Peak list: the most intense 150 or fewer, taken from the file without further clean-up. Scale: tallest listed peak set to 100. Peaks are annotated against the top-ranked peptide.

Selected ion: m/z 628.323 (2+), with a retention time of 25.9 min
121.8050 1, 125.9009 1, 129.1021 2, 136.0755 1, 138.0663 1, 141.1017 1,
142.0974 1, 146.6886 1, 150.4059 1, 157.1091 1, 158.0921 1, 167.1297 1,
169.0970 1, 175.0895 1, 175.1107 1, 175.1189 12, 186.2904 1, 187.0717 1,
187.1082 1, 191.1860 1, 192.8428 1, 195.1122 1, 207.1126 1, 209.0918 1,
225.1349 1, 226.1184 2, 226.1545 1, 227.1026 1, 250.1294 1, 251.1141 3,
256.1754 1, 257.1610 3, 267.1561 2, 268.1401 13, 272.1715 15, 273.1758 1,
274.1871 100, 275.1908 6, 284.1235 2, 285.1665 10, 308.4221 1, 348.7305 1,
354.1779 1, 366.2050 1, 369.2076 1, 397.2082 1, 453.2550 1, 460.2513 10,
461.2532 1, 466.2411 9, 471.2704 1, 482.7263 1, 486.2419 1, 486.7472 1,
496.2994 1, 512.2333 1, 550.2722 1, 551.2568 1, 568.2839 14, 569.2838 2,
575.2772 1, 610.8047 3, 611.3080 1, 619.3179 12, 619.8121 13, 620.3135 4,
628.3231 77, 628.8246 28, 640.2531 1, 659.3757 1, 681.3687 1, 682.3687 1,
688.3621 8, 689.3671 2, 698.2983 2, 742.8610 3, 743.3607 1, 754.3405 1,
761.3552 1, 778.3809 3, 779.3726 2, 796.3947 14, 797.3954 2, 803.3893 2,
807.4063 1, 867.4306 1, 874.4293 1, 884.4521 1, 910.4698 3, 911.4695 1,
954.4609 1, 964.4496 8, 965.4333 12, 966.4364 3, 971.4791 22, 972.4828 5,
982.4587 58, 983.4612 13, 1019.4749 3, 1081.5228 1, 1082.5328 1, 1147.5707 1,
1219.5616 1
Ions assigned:
y1+ +R	175.1189
y2+ +V	274.1871
y4+ +AD	460.2513
y5+ +D	575.2772
y6+ +I	688.3621
y7+ +D	803.3893
y8+ +A	874.4293
y9+ +P	971.4791
y9++	486.2419
b2+ +QR	285.1665
b4+ +PA	453.2550
b5+ +D	568.2839
b6+ +I	681.3687
b7+ +D	796.3947
b8+ +A	867.4306
b9+ +D	982.4587
b10+ +V	1081.5228
y1-H2O+	157.1091
y1-NH3+	158.0921
y2-H2O+	256.1754
y2-NH3+	257.1610
y9-NH3+	954.4609
b2-H2O+	267.1561
b2-NH3+	268.1401
b5-H2O+	550.2722
b5-NH3+	551.2568
b7-H2O+	778.3809
b7-NH3+	779.3726
b9-H2O+	964.4496
b9-NH3+	965.4333
b9-H2O++	482.7263
precursor-H2O++	619.3179
precursor-NH3++	619.8121
precursor++	628.3231
internal PA-CO	141.1017
internal PA	169.0970
internal AD	187.0717
internal PAD	284.1235
internal PADI	397.2082
internal PADID	512.2333
y2+ iso1	275.1908
y4+ iso1	461.2532
y9++ iso1	486.7472
b5+ iso1	569.2838
precursor-NH3++ iso1	620.3135
precursor++ iso1	628.8246
b6+ iso1	682.3687
y6+ iso1	689.3671
b7+ iso1	797.3954
b9-NH3+ iso1	966.4364
y9+ iso1	972.4828
b9+ iso1	983.4612
b10+ iso1	1082.5328
What it could be:
1) QRPADIDADVR (99%)
PTMs: none; Molecular formula: C51H86N18O19; Theoretical neutral mass: 1254.6317 Da; Cleavages seen: 9 of 10; Precursor neutral mass: 1254.631 Da; Stretches of unproven order: Q1-R2

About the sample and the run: The proteins underwent trypsin digestion. Acquisition was done on Orbitrap Fusion.